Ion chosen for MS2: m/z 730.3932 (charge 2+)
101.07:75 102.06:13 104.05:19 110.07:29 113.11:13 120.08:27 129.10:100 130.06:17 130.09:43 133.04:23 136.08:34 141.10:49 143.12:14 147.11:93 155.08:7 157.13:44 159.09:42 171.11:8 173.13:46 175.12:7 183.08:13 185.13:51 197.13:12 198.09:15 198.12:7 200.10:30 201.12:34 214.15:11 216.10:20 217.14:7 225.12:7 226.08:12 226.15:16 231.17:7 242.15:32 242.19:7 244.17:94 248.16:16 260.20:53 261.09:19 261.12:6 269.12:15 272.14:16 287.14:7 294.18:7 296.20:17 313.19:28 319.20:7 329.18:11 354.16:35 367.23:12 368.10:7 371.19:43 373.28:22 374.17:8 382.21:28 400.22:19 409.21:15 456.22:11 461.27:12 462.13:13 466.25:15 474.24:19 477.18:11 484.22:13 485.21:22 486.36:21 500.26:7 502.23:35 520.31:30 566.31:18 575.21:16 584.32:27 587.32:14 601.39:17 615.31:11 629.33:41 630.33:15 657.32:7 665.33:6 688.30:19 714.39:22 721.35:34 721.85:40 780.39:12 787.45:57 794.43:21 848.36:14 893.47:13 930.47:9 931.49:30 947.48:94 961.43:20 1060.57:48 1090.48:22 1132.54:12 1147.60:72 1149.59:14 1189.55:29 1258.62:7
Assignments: 147.11 y1, 260.20 y2, 373.28 y3, 486.36 y4, 601.39 y5, 787.45 y7, 947.48 y8, 474.24 y8++, 1060.57 y9, 1147.60 y10, 185.13 b2, 313.19 b3, 400.22 b4, 129.10 y1-H2O, 130.09 y1-NH3, 242.19 y2-H2O, 1258.62 y11-NH3, 382.21 b4-H2O, 157.13 a2, 269.12 AQS-H2O internal, 287.14 AQS internal, 329.18 QSL internal, 462.13 C(cam)GED internal, 101.07 Q immonium, 102.06 E immonium, 133.04 C(cam) immonium
Proposed peptide: IAQSLC(cam)GEDLIIK (99%)
Molecular formula: C63H110N16O21S | Calculated monoisotopic mass: 1458.7752 Da | Precursor mass error: -2.3 ppm | From protein: TAR DNA-binding protein 43 (TARDBP, Q13148) | Residues: 239-251 | Protein's organism: Homo sapiens | Observed mass: 1458.772 Da

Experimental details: The sample was taken from Homo sapiens. Conditions of this sample: strain: K562; treatment: none (nuclear proteome); extract: nuclear extract, FASP digest; method: label-free, SAX fractionation; fraction: SAX pH 8. Fragmentation | HCD.